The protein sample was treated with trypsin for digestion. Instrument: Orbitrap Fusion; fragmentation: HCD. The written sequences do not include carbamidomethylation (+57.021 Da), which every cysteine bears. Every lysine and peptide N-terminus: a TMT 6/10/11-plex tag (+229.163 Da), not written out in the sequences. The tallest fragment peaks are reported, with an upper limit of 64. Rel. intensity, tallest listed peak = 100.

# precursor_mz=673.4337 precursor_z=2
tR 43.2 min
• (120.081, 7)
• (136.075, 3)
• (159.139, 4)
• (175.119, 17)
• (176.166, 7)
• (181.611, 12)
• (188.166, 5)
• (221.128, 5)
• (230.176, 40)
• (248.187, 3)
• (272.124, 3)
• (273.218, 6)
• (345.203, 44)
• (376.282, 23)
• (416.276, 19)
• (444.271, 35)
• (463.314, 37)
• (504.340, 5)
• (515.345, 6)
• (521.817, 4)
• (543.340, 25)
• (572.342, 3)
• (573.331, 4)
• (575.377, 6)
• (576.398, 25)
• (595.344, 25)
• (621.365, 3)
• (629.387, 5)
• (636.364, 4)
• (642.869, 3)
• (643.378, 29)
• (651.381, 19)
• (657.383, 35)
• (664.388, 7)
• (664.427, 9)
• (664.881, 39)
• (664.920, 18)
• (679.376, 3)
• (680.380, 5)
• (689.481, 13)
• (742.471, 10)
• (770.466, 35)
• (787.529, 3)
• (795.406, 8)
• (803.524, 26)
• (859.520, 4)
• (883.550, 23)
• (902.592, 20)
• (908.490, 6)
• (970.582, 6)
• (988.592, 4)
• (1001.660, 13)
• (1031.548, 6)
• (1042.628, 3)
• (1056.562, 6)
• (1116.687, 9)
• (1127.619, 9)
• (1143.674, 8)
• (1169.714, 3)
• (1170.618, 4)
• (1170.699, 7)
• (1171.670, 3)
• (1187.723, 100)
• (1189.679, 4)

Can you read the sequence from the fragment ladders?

Converting the precursor at m/z 673.4337 (2+) to neutral mass gives 1344.853 Da.

Starting from water plus a proton (19.018), the y series reads from the C-terminus:
y1 376.282: +357.264 = K(+229.16)
y2 463.314: +87.032 = S
y3 576.398: +113.084 = L/I
y4 689.481: +113.083 = L/I
y5 803.524: +114.043 = N
y6 902.592: +99.068 = V
y7 1001.660: +99.068 = V
Last y -> MH+ (whole peptide): 344.20 = D with the terminal +229.16

b series, reading in from the N-terminus, initial value a proton (1.007):
b1 345.203: +344.196 = D with the terminal +229.16
b2 444.271: +99.068 = V
b3 543.340: +99.069 = V
b4 657.383: +114.043 = N
b5 770.466: +113.083 = L/I
b6 883.550: +113.084 = L/I
b7 970.582: +87.032 = S
MH+ less water exceeds the last b ion by 357.27, corresponding to K(+229.16)

The spectrum is assigned to DVVNLISK, calculated mass 1344.838 Da. The steps do not tell L from I, so the letters chosen there are not shown by the ladders.

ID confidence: very strong
Explained peaks: 345.203 b1, 376.282 y1, 416.276 a2, 444.271 b2, 463.314 y2, 515.345 a3, 543.340 b3, 576.398 y3, 629.387 a4, 657.383 b4, 664.427 prec-18^2, 664.920 prec-17^2, 689.481 y4, 742.471 a5, 770.466 b5, 803.524 y5, 883.550 b6, 902.592 y6, 970.582 b7, 1001.660 y7